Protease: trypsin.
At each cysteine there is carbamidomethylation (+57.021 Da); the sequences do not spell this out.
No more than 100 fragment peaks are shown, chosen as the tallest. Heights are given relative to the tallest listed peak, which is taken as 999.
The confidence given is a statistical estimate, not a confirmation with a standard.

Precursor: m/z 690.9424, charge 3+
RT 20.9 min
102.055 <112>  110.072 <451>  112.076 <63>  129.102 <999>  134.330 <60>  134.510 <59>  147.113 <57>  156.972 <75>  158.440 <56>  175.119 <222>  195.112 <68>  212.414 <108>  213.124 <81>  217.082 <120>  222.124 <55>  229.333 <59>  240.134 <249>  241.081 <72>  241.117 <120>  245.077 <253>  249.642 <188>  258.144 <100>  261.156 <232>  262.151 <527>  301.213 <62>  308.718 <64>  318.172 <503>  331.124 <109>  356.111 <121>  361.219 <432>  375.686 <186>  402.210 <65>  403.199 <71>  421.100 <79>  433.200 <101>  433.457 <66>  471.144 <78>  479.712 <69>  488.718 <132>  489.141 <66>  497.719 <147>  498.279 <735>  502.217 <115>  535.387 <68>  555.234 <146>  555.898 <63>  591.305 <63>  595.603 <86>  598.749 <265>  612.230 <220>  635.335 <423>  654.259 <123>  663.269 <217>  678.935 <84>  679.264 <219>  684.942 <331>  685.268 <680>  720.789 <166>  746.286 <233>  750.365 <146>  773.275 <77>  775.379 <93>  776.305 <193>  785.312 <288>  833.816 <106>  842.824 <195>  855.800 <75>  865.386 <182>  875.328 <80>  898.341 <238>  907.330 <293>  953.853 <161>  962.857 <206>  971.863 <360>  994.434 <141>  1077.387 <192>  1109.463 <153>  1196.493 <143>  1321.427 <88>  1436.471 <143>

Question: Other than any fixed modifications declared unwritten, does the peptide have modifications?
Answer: No, there is none to report.

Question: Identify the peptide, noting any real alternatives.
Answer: KEEDEDESDEDDHHVSR, 0.99

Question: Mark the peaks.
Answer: 102.055 is imm. E, 110.072 is imm. H, 175.119 is y1, 217.082 is int ES, 240.134 is b2-18, 241.117 is b2-17, 245.077 is int ED, 249.642 is y4^2, 258.144 is b2, 262.151 is y2, 318.172 is y5^2, 361.219 is y3, 375.686 is y6^2, 433.200 is y7^2, 488.718 is y8-18^2, 497.719 is y8^2, 498.279 is y4, 502.217 is b4, 555.234 is y9^2, 598.749 is y10^2, 635.335 is y5, 654.259 is y11-18^2, 663.269 is y11^2, 684.942 is precursor-18^3, 685.268 is precursor-17^3, 720.789 is y12^2, 746.286 is b6, 750.365 is y6, 776.305 is y13-18^2, 785.312 is y13^2, 833.816 is y14-18^2, 842.824 is y14^2, 855.800 is b14^2, 865.386 is y7, 875.328 is b7, 898.341 is y15-18^2, 962.857 is y16-18^2, 971.863 is y16^2, 994.434 is y8, 1077.387 is b9, 1109.463 is y9, 1196.493 is y10, 1436.471 is b12

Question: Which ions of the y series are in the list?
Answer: y1, y2, y3, y4, y5, y6, y7, y8, y9, y10, y11, y12, y13, y14 and y16.